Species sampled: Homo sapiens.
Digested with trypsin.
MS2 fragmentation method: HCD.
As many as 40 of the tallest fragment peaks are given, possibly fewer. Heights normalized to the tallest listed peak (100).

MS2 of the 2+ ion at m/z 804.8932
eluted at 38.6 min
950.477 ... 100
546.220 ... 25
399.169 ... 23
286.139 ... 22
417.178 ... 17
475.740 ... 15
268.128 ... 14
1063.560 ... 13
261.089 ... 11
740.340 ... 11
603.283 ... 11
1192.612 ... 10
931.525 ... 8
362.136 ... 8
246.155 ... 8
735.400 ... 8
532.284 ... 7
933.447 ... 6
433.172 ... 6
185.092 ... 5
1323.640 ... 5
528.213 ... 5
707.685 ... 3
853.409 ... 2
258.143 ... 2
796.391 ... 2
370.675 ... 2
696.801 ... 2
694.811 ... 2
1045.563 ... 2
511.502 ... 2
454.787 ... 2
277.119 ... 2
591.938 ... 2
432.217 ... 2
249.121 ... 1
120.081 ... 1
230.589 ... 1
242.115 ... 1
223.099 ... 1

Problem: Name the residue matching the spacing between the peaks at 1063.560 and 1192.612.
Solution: The spacing of 129.052 matches glutamate (E), whose residue mass is 129.043.

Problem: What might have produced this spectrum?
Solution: (ac)-AATMEIPIHGNGEAR [0.99]

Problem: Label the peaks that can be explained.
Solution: 185.092 is b2, 246.155 is y2, 258.143 is a3, 261.089 is internal-ME, 268.128 is b3-H2O, 286.139 is b3, 362.136 is internal-TME, 370.675 is y7(2+), 399.169 is b4-H2O, 417.178 is b4, 432.217 is y4, 433.172 is internal-ATME, 475.740 is y9(2+), 528.213 is b5-H2O, 532.284 is y10(2+), 546.220 is b5, 603.283 is y6, 740.340 is y7, 933.447 is y9-NH3, 950.477 is y9, 1063.560 is y10, 1192.612 is y11, 1323.640 is y12

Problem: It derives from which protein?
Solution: Arfaptin-2 (ARFIP2, P53365), residues 9 to 23.

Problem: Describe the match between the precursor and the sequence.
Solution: The computed m/z is 804.8936; the error is therefore -0.5 ppm.

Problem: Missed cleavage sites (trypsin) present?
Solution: Zero missed sites.